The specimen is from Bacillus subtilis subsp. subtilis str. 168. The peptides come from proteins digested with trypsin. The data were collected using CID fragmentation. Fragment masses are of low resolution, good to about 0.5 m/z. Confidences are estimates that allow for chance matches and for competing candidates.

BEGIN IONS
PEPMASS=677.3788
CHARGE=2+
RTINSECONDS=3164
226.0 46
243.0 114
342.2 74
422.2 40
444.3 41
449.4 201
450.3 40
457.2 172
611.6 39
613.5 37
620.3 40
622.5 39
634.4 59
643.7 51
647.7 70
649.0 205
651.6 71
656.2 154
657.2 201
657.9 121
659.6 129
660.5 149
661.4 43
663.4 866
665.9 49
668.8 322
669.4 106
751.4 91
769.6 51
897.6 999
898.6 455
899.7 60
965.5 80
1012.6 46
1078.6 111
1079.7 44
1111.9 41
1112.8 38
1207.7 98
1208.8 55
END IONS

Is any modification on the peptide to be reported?
No reportable modification.

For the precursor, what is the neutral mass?
1352.743 Da; that is (m/z − 1.00728) times 2.

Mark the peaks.
  897.6 y8
  449.4 y8^2
  1012.6 y9
  620.3 y11^2
  243.0 b2
  342.2 b3
  457.2 b4
  965.5 b9
  1078.6 b10
  1207.7 b11
  226.0 b2-NH3
  668.8 p-H2O^2
  898.6 y8 iso1
  1079.7 b10 iso1
  1208.8 b11 iso1

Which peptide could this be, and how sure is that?
NQVDPRLAALEK [high, 99%]

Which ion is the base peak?
Assignment for m/z 897.6: y8, i.e. the last 8 residues (PRLAALEK), charge 1+.